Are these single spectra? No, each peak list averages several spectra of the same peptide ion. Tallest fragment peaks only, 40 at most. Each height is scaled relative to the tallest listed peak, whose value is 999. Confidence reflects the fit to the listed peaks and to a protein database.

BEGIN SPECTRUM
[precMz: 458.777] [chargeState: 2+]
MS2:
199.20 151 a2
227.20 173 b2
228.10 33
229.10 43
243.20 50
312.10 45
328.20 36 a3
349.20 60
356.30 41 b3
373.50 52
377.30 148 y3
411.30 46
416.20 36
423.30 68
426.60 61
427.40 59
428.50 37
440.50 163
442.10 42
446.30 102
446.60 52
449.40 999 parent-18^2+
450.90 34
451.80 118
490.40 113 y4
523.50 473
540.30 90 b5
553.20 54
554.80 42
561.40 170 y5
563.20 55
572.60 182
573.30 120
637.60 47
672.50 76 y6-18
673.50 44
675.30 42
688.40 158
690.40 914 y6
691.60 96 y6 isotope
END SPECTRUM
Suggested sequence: LIEALTTR (confidence 98%)
Chemical formula: C40H73N11O13
Calculated mass: 915.5389 Da
Explained intensity: 56%
Protein match: Uncharacterized protein C29A4.14c (SPAC29A4.14c, O14017)
Organism: Schizosaccharomyces pombe
Residues the ladder does not order: T6-R8

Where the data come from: This sample is of Schizosaccharomyces pombe origin. The method of fragmentation was CID. MS2 resolution: low (0.5 m/z tolerance).